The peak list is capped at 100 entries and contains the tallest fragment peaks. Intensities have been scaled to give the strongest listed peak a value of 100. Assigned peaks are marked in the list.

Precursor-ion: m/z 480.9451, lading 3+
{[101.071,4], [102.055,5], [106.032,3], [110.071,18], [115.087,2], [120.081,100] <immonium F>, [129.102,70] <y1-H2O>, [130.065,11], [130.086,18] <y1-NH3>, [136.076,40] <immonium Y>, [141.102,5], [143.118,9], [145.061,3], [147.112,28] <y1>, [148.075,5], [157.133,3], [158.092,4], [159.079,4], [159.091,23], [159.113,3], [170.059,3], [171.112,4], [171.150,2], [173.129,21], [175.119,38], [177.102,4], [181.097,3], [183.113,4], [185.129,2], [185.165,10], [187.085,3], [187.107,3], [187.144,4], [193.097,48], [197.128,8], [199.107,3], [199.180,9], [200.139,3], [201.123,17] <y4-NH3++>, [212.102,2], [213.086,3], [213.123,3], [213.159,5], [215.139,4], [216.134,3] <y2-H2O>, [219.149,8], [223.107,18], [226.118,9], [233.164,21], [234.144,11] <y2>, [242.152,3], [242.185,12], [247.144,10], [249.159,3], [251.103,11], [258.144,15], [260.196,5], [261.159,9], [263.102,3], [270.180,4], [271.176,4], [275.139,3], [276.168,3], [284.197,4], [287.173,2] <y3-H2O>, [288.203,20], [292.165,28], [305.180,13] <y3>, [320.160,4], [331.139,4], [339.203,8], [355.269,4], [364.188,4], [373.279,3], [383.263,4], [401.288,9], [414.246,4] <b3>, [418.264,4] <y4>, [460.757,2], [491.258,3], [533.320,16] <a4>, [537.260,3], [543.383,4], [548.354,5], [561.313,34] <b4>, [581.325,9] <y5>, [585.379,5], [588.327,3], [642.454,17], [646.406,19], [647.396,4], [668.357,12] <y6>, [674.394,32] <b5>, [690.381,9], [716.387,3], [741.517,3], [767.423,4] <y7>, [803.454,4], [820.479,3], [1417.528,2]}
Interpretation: [Carbamidomethyl]-RLSFLVSYIASK
Reliability: moderate

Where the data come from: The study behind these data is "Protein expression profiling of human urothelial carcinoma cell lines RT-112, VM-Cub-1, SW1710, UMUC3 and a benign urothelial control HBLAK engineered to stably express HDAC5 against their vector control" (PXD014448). Sample source (organism): Homo sapiens. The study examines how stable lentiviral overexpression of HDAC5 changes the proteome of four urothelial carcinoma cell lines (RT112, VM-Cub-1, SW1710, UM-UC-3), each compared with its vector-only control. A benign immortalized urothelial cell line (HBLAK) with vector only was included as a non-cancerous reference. Conditions of this sample: strain: RT-112; material: cultured cells; genotype: HDAC5 overexpression (lentiviral); health: urothelial carcinoma; medium: DMEM GlutaMAX with 10% fetal calf serum. Proteolytic enzyme: trypsin. Spectra were recorded on Q Exactive using HCD fragmentation.